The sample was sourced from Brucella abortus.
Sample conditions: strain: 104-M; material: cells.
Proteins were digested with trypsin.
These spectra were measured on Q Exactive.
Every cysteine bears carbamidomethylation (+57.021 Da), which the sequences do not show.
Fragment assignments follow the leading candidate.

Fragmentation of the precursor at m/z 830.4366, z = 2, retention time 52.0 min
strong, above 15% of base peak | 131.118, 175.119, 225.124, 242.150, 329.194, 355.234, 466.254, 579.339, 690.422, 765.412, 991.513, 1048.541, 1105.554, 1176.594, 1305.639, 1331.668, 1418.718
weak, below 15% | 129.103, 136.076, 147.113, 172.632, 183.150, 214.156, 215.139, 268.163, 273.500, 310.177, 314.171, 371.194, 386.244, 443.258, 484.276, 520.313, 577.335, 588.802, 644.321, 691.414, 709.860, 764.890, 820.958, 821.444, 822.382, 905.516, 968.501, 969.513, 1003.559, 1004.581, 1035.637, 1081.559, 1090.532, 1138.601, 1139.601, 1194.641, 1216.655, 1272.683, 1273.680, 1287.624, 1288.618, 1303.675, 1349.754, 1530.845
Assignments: 175.119 is y1; 329.194 is y3; 466.254 is y4; 579.339 is y5; 765.412 is y6; 991.513 is y8; 1048.541 is y9; 1105.554 is y10; 1176.594 is y11; 588.802 is y11^2+; 1305.639 is y12; 1418.718 is y13; 709.860 is y13^2+; 242.150 is b2; 355.234 is b3; 484.276 is b4; 1331.668 is b12; 1287.624 is y12-18; 1288.618 is y12-17; 644.321 is y12-18^2+; 764.890 is y14-18^2+; 225.124 is b2-17; 214.156 is a2; 1303.675 is a12; 314.171 is int IEA; 371.194 is int QIE
Candidates, best first:
1. IQIEAGGPEWLHPGR (secure, 99%)
Mods: none | Calculated mass: 1658.8529 Da | Precursor error: +3.5 ppm | Share of listed intensity explained: 75% | Bonds covered: 11 of 14 | Protein's organism: Brucella abortus | Observed mass: 1658.859 Da | Order taken from the database: I1-Q2, P8-E9, P13-G14
Probably co-isolated: KGTVGPDVVDIGPLYK (2+, m/z 829.46): 147.113 is y1; 310.177 is y2; 520.313 is y4; 577.335 is y5; 690.422 is y6; 968.501 is b10; 1272.683 is y12